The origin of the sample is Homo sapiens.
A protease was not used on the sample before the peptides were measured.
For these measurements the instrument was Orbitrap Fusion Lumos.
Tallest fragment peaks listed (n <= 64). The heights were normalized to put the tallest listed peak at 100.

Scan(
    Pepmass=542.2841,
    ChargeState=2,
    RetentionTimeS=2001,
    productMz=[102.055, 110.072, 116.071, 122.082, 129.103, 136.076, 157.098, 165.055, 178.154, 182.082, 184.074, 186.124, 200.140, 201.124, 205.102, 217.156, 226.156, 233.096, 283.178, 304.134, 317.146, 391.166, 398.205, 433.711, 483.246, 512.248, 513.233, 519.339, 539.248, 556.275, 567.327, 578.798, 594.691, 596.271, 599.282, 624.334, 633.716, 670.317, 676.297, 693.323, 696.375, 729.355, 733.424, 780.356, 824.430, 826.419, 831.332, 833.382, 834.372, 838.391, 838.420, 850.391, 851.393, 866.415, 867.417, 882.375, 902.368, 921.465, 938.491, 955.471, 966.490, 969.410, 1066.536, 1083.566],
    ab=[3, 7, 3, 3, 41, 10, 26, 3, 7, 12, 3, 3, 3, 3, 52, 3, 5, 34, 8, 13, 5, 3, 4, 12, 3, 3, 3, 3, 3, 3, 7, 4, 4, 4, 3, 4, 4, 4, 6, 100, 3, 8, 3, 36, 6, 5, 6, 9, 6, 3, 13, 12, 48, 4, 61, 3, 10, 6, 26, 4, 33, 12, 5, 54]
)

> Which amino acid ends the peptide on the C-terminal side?
Valine [V].

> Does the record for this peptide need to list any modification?
No, there is none to report.

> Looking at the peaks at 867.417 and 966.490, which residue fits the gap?
Gap 99.073: valine (V), residue mass 99.068.

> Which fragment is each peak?
y2 217.16
y7 824.43
y8 955.47
b5 624.33
b7 867.42
b8 966.49
b7-NH3 850.39
a8 938.49
parent 1083.57
immonium E 102.06
immonium H 110.07

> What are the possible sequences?
KMLNHENVV
Confidence in the match: 0.98
Competing matches: none

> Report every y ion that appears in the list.
y2, y7 and y8.

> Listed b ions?
b5, b7 and b8.